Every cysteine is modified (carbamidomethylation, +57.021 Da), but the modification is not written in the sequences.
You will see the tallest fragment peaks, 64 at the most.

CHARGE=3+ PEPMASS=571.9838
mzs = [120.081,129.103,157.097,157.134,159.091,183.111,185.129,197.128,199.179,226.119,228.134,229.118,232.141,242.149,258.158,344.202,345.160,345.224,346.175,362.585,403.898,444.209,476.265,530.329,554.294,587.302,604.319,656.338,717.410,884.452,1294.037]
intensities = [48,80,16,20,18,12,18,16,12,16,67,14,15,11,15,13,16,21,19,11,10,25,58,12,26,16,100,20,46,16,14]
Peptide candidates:
1. WVELGALDILQMLGR 99%
PTMs: none
Chemical formula: C78H128N20O21S
Calculated monoisotopic mass: 1712.9284 Da
Error: +0.7 ppm
Explained intensity: 49%
From protein: U5 small nuclear ribonucleoprotein 200 kDa helicase (NEMVEDRAFT_v1g158557, A7RH22)
Neutral mass: 1712.930 Da
Stretches of unproven order: W1-A6, L7-D8, G14-R15
Assignments:
- internal AL-CO, 157.134
- immonium W, 159.091
- internal AL, 185.129
- internal VE, 229.118
- y2, 232.141
- internal LQ, 242.149
- a2, 258.158
- y3, 345.224
- y4, 476.265
- y5-NH3, 587.302
- y5, 604.319
- b6, 656.338
- y6, 717.410
- b8, 884.452

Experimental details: The biological material was derived from Nematostella vectensis. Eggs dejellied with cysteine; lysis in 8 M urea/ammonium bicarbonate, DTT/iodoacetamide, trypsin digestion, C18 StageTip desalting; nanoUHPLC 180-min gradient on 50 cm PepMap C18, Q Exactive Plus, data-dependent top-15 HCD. enzyme=trypsin. Multiply charged fragments may be listed at their singly charged m/z, since the data were charge-deconvoluted.